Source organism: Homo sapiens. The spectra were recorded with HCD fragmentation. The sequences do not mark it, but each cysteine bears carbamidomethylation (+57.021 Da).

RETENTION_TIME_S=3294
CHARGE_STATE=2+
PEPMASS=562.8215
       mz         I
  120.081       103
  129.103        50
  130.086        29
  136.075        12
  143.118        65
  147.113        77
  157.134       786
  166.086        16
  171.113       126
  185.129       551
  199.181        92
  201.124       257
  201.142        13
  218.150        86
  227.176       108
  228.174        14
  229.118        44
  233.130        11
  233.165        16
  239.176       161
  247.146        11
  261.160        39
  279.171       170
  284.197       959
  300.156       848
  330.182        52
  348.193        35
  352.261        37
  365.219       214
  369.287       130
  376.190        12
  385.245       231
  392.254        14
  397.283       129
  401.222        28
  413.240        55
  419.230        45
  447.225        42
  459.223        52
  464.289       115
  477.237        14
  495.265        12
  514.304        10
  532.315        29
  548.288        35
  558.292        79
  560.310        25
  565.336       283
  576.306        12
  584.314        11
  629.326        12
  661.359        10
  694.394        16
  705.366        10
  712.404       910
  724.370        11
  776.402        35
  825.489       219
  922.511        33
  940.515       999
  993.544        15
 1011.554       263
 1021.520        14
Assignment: LADIFTVFAK
Match confidence: near certain, 99%
Monoisotopic mass: 1123.6277 Da
Error: +0.6 ppm
From protein: Very long-chain specific acyl-CoA dehydrogenase, mitochondrial (ACADVL, P49748)
Position in protein: 255-264
Measured neutral mass: 1123.628 Da
Residues whose order the peaks leave open: none
Peak labels:
120.081,imm(F)
129.103,y(1)-H2O
130.086,y(1)-NH3
147.113,y(1)
157.134,a(2)
185.129,b(2)
201.124,y(2)-NH3
218.150,y(2)
229.118,int. DI
233.165,int. IF-CO
247.146,int. VF
261.160,int. IF
300.156,b(3)
348.193,y(3)-NH3
365.219,y(3)
376.190,int. DIF
385.245,a(4)
413.240,b(4)
419.230,int. TVFA
447.225,int. ADIF
464.289,y(4)
477.237,int. DIFT
532.315,a(5)
560.310,b(5)
565.336,y(5)
661.359,b(6)
694.394,y(6)-H2O
712.404,y(6)
825.489,y(7)
922.511,y(8)-H2O
940.515,y(8)
993.544,y(9)-H2O
1011.554,y(9)